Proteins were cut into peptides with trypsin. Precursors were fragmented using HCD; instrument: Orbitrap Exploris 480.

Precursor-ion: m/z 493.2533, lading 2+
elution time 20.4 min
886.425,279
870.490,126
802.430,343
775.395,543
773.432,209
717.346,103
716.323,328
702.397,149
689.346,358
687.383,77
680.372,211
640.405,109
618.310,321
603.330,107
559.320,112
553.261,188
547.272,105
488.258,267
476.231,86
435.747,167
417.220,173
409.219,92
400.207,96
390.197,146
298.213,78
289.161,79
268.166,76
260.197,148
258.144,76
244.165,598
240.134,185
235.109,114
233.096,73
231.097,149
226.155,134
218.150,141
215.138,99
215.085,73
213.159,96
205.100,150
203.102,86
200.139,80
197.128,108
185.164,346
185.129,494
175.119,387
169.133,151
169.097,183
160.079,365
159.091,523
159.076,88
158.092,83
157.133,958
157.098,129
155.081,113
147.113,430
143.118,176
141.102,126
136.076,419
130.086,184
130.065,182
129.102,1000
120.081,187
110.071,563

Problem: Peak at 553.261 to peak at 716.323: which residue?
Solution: A residue mass of 163.063, that of tyrosine (Y), matches the observed gap of 163.062.

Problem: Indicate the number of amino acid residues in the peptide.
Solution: Residues: 8.

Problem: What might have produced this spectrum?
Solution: VGIYYNEK [99%]

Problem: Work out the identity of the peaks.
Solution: a2 = 129.102; y1-NH3 = 130.086; immonium Y = 136.076; y1 = 147.113; b2 = 157.098; y2-H2O = 258.144; y3 = 390.197; y4 = 553.261; y5 = 716.323; y7 = 886.425

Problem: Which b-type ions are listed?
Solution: b2.

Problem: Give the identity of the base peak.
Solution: The peak at m/z 129.102 is assigned to a2, which represents the first 2 residues (VG), charge 1+, minus CO.

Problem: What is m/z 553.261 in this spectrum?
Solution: It is y4 at m/z 553.261: the last 4 residues (YNEK), charge 1+.